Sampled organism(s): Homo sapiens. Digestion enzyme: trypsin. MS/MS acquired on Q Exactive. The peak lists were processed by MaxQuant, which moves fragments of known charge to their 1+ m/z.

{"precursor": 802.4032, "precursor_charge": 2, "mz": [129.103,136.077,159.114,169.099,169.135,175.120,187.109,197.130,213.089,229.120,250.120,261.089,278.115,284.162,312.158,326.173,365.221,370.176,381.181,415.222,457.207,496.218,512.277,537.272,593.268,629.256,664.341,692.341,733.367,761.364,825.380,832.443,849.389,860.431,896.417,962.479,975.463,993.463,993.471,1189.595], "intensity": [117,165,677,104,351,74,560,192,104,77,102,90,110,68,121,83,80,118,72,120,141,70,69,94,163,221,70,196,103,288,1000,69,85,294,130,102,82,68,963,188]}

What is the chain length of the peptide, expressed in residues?
It contains 16 residues.

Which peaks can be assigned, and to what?
a2 at 159.114; b2-H2O at 169.099; internal PV-CO at 169.135; b2 at 187.109; internal PV at 197.130; internal DP at 213.089; internal ID at 229.120; internal DPV at 312.158; internal IDP at 326.173; internal PVPA at 365.221; y3 at 370.176; b4 at 415.222; y4 at 457.207; b5 at 512.277; internal PAPVGD at 537.272; internal PVGDSH at 593.268; y6 at 629.256; y8 at 825.380; y9 at 896.417; y10-H2O at 975.463; y10 at 993.463; y12 at 1189.595

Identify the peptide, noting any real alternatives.
SVIDPVPAPVGDSHVD (prob. 99%)

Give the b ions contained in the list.
b2, b4 and b5.

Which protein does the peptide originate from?
Serine/threonine-protein kinase PAK 2 (PAK2, Q13177), residues 197 to 212.